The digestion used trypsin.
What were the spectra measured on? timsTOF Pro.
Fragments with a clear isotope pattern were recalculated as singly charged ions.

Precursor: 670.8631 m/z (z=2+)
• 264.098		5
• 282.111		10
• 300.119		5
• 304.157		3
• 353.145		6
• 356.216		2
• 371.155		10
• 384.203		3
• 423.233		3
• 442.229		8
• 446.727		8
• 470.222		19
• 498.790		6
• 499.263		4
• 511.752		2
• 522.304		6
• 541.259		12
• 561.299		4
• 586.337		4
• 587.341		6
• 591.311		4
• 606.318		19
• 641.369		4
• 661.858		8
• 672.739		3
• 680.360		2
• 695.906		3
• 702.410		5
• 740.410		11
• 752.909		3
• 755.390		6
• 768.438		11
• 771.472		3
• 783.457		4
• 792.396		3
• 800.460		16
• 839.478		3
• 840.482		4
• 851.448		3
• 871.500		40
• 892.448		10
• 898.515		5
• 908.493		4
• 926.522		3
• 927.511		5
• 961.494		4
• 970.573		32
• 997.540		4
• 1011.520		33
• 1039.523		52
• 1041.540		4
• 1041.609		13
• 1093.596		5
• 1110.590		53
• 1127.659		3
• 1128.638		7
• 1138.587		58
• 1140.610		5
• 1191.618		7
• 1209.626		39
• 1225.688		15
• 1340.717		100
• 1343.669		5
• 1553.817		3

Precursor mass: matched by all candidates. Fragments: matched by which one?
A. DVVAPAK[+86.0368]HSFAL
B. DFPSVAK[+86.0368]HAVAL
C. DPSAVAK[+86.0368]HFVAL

DPSAVAK[+86.0368]HFVAL, labeled C. b and y ion matches: 3 for A, 4 for B and 17 for C.

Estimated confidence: probable
Peak labels: y5 = 586.34 | y6 = 800.46 | y7 = 871.50 | y8 = 970.57 | y9 = 1041.61 | y10 = 1128.64 | y11 = 1225.69 | b3 = 300.12 | b4 = 371.16 | b5 = 470.22 | b6 = 541.26 | b7 = 755.39 | b8 = 892.45 | b8 2+ = 446.73 | b9 = 1039.52 | b10 = 1138.59 | b11 = 1209.63 | b3-H2O = 282.11 | b4-H2O = 353.15 | b9-NH3 2+ = 511.75 | b11-H2O = 1191.62 | a5 = 442.23 | a9 = 1011.52 | a10 = 1110.59 | prec-H2O 2+ = 661.86 | prec = 1340.72 | int. HFV = 384.20 | int. AK[+86.0368]H = 423.23 | int. K[+86.0368]HF = 499.26 | int. VAK[+86.0368]H = 522.30